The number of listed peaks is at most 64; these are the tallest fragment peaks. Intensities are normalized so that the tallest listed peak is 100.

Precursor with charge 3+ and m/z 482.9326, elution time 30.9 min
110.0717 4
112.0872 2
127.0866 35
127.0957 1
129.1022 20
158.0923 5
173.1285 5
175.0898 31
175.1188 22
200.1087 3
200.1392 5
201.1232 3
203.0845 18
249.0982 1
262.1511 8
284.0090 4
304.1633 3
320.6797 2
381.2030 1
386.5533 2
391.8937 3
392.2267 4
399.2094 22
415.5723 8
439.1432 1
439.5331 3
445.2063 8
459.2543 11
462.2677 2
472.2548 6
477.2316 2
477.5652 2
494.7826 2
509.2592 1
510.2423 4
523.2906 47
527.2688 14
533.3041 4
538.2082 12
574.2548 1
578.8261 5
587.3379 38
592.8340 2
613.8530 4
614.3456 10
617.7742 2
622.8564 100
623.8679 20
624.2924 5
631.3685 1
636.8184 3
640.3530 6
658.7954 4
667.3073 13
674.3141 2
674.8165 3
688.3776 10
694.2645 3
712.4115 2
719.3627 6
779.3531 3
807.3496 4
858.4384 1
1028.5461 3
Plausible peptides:
  AMAKGLRGEASSLR - 0.99
Modifications: none
Chemical formula: C59H107N21O19S
Species: Homo sapiens
Residues whose order the peaks leave open: L6-R7, G8-E9, S11-L13
Fragment ions:
* 622.8564 = y12 2+
* 523.2906 = y10 2+
* 587.3379 = y11 2+
* 175.0898 = a2
* 175.1188 = y1
* 203.0845 = b2
* 459.2543 = y13 3+
* 614.3456 = y12-NH3 2+
* 688.3776 = y13 2+
* 415.5723 = y12 3+
* 719.3627 = y7
* 200.1392 = int. AK
* 578.8261 = y11-NH3 2+
* 173.1285 = int. SL-CO
* 158.0923 = y1-NH3
* 533.3041 = y5
* 392.2267 = y11 3+ M+1
* 613.8530 = y12-H2O 2+
* 201.1232 = int. SL
* 1028.5461 = y10-NH3
* 391.8937 = y11 3+
* 462.2677 = y4
* 112.0872 = Imm-R-NH3
* 494.7826 = y9 2+
* 858.4384 = y8-NH3

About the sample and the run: Sample species: Homo sapiens. The proteins underwent trypsin digestion. The fragmentation method was HCD.